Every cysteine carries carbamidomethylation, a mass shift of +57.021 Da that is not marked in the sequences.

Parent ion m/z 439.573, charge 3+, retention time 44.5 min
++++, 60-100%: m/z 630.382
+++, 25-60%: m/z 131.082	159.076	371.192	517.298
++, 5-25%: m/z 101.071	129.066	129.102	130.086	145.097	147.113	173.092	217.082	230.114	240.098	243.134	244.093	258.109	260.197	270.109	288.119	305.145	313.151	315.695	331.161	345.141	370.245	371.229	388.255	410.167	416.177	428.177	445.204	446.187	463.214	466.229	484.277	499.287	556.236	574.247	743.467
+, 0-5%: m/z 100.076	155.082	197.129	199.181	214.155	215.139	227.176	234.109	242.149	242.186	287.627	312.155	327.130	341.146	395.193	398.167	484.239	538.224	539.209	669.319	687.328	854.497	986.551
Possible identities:
- SAATDQILEQLK [0.99]
Modified residues: none
Monoisotopic mass: 1315.6983 Da
Explained intensity: 89%
Backbone bonds with an ion: 10 of 11
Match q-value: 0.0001
Protein: Large ribosomal subunit protein bL12 (rplL, P23349)
Location: 2-13
Protein's organism: Synechocystis sp.
Order not shown by the fragments: S1-A2
Peak labels: immonium Q = 101.07; y1-H2O = 129.10; y1-NH3 = 130.09; a2 = 131.08; AT-CO internal = 145.10; y1 = 147.11; AT-H2O internal = 155.08; b2 = 159.08; AT internal = 173.09; IL-CO internal = 199.18; QI-CO internal = 214.16; LE-CO internal = 215.14; TD internal = 217.08; IL internal = 227.18; b3 = 230.11; EQ-H2O internal = 240.10; QI internal = 242.15; y2-H2O = 242.19; LE internal = 243.13; DQ internal = 244.09; EQ internal = 258.11; y2 = 260.20; ATD-H2O internal = 270.11; ATD internal = 288.12; b4-H2O = 313.15; y5++ = 315.70; TDQ-H2O internal = 327.13; b4 = 331.16; TDQ internal = 345.14; y3-H2O = 370.25; LEQ internal = 371.19; y3-NH3 = 371.23; y3 = 388.26; ATDQ internal = 416.18; b5-H2O = 428.18; b5 = 446.19; QILE internal = 484.28; y4-H2O = 499.29; y4 = 517.30; b6-H2O = 556.24; b6 = 574.25; y5 = 630.38; b7-H2O = 669.32; b7 = 687.33; y6 = 743.47; y7-NH3 = 854.50; y8 = 986.55

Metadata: organism=Synechocystis sp. PCC 6803 substr. GT-I. Peptides were generated by digestion with trypsin. The spectra come from Q Exactive HF, and fragmentation was by HCD.